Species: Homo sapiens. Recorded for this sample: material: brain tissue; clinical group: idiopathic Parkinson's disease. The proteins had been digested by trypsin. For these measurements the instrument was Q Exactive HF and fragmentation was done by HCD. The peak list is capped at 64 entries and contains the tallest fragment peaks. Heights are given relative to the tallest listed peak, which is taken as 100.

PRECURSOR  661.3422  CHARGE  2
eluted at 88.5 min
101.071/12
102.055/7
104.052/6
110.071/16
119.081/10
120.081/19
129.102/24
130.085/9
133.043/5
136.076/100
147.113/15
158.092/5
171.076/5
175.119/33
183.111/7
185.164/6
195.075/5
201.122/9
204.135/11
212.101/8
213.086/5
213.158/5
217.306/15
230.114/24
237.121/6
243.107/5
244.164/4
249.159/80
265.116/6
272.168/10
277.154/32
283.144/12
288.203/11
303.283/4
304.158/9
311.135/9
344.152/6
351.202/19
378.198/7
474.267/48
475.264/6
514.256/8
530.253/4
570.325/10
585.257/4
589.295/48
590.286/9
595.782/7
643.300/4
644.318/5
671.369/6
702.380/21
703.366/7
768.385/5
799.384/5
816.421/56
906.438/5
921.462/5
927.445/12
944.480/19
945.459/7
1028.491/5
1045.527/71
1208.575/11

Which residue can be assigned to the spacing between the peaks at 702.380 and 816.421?
The gap comes to 114.041. The residue that fits is asparagine (N), residue mass 114.043.

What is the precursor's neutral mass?
The m/z less the proton mass (1.00728), all multiplied by 2, is 1320.670 Da.

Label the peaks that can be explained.
175.119 is y1 | 304.158 is y2 | 474.267 is y4 | 589.295 is y5 | 702.380 is y6 | 816.421 is y7 | 944.480 is y8 | 1045.527 is y9 | 277.154 is b2 | 378.198 is b3 | 158.092 is y1-17 | 927.445 is y8-17 | 1028.491 is y9-17 | 249.159 is a2 | 212.101 is TQ-18 internal | 230.114 is TQ internal | 237.121 is YT-28 internal | 243.107 is QN internal | 265.116 is YT internal | 101.071 is Q immonium | 102.055 is E immonium | 136.076 is Y immonium

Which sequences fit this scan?
LYTQNIDGLER
Probability: 99%

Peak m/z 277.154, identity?
m/z: 277.154 | Ion: b2 | Description: the first 2 residues (LY), charge 1+

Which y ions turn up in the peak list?
y1, y2, y4, y5, y6, y7, y8 and y9.

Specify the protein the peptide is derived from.
NAD-dependent protein deacetylase sirtuin-3, mitochondrial (SIRT3, Q9NTG7), residues 225 to 235.